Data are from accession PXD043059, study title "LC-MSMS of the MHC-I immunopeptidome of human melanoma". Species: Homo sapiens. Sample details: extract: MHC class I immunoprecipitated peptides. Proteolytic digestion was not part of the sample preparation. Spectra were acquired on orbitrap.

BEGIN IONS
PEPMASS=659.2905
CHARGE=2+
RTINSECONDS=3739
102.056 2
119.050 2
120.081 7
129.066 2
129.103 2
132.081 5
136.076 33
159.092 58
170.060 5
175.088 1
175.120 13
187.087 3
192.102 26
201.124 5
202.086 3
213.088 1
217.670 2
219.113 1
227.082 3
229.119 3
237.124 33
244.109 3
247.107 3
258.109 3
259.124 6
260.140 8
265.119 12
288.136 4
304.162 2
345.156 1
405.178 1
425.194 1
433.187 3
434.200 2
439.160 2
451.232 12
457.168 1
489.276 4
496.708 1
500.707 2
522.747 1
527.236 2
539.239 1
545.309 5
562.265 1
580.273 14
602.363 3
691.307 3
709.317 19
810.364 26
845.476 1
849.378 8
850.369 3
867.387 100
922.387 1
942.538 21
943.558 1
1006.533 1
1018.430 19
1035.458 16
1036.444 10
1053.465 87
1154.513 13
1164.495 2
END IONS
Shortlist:
1. YTWGTEEFER, probability 99%
Modifications: none
Elemental formula: C60H80N14O20
Theoretical neutral mass: 1316.5673 Da
Precursor error: -0.7 ppm
Matched intensity: 78%
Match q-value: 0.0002
Source protein: Cytochrome b-c1 complex subunit 8 (UQCRQ, O14949)
Residues: 60-69
Precursor neutral mass: 1316.566 Da
Order taken from the database: none
Identified fragments: 175.120 (y1), 304.162 (y2), 451.232 (y3), 580.273 (y4), 709.317 (y5), 810.364 (y6), 867.387 (y7), 434.200 (y7++), 1053.465 (y8), 527.236 (y8++), 1154.513 (y9), 265.119 (b2), 562.265 (y4-H2O), 691.307 (y5-H2O), 849.378 (y7-H2O), 425.194 (y7-H2O++), 1035.458 (y8-H2O), 1036.444 (y8-NH3), 247.107 (b2-H2O), 433.187 (b3-H2O), 237.124 (a2), 244.109 (int(WG)), 260.140 (int(TW-CO)), 288.136 (int(TW)), 345.156 (int(TWG)), 102.056 (imm. E), 120.081 (imm. F), 136.076 (imm. Y), 159.092 (imm. W)